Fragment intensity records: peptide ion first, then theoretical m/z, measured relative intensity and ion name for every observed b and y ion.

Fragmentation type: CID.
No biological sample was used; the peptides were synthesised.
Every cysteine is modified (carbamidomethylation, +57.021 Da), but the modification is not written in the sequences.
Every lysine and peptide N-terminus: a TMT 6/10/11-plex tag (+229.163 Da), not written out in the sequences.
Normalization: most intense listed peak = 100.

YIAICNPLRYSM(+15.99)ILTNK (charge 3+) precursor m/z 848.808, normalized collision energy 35
393.234	25	b1
490.319	25	y2
577.355	25	b3
591.366	50	y3
704.450	25	y4
790.955	25	y11^2+
817.534	100	y5
920.986	25	b13^2+
964.512	25	b6
977.528	50	b14^2+
1020.053	50	y15^2+
1076.595	50	y16^2+

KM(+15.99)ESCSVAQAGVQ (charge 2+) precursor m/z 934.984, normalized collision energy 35
374.203	2	y4
502.262	2	y5
573.299	3	y6
587.428	2	b1
599.304	3	b6^2+
648.838	9	b7^2+
684.357	11	b8^2+
734.464	4	b2
748.386	41	b9^2+
783.905	45	b10^2+
812.415	74	b11^2+
861.950	100	b12^2+
863.506	4	b3
1110.569	1	b5
1197.601	2	b6
1296.669	11	b7
1367.706	9	b8
1495.765	7	b9
1566.802	1	b10
1623.823	1	b11

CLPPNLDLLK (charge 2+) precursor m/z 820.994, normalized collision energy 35
376.276	15	y1
390.201	51	b1
489.360	8	y2
503.285	48	b2
521.329	1	y7^2+
569.855	24	y8^2+
600.338	3	b3
602.444	42	y3
626.397	1	y9^2+
717.471	8	y4
811.433	3	b5
830.555	3	y5
924.517	4	b6
944.598	6	y6
1039.544	28	b7
1041.651	20	y7
1138.703	100	y8
1152.628	5	b8
1251.787	10	y9
1265.713	6	b9

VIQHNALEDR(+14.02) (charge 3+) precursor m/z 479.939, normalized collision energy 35
189.135	12	y1
304.162	18	y2
329.239	3	b1
354.224	41	b4^2+
366.188	2	y6^2+
411.245	100	b5^2+
433.204	17	y3
434.717	20	y7^2+
442.323	9	b2
446.764	65	b6^2+
503.306	12	b7^2+
546.288	31	y4
567.827	26	b8^2+
570.381	50	b3
617.325	59	y5
625.341	27	b9^2+
707.440	7	b4
731.368	38	y6
868.427	3	y7

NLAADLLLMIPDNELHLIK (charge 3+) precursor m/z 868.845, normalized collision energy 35
344.213	3	b1
370.255	6	y4^2+
376.276	18	y1
426.797	2	y5^2+
457.297	4	b2
489.360	31	y2
528.334	6	b3
548.340	15	y7^2+
599.371	3	b4
602.444	26	y3
605.853	1	y8^2+
654.380	53	y9^2+
710.922	11	y10^2+
714.398	37	b5
739.503	25	y4
776.442	9	y11^2+
827.482	43	b6
832.984	6	y12^2+
852.587	7	y5
889.526	1	y13^2+
940.567	43	b7
946.068	3	y14^2+
981.629	2	y6
1002.045	12	b16^2+
1039.100	2	y16^2+
1053.651	28	b8
1058.587	25	b17^2+
1074.619	2	y17^2+
1095.672	3	y7
1115.129	12	b18^2+
1131.161	1	y18^2+
1184.691	29	b9
1210.699	4	y8
1297.775	28	b10
1307.752	100	y9
1420.836	6	y10
1509.855	3	b12
1551.877	3	y11
1752.940	1	b14
1866.024	2	b15

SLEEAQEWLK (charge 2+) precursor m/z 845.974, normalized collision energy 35
317.202	15	b1
376.276	100	y1
430.286	15	b2
489.360	28	y2
502.292	3	y6^2+
559.329	36	b3
566.814	4	y7^2+
631.335	9	y8^2+
675.439	44	y3
687.877	15	y9^2+
688.371	49	b4
759.409	29	b5
804.482	23	y4
887.467	20	b6
932.540	20	y5
1003.577	40	y6
1016.510	41	b7
1132.620	23	y7
1202.589	23	b8
1261.663	13	y8
1315.673	31	b9
1374.747	9	y9

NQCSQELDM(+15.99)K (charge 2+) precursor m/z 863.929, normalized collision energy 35
344.213	3	b1
376.276	6	y1
472.272	4	b2
523.311	33	y2
632.302	5	b3
638.338	4	y3
719.334	3	b4
751.422	8	y4
847.393	8	b5
880.465	2	y5
976.436	15	b6
1008.523	2	y6
1089.520	10	b7
1095.555	5	y7
1204.547	100	b8
1255.586	3	y8
1351.582	3	b9
1383.645	2	y9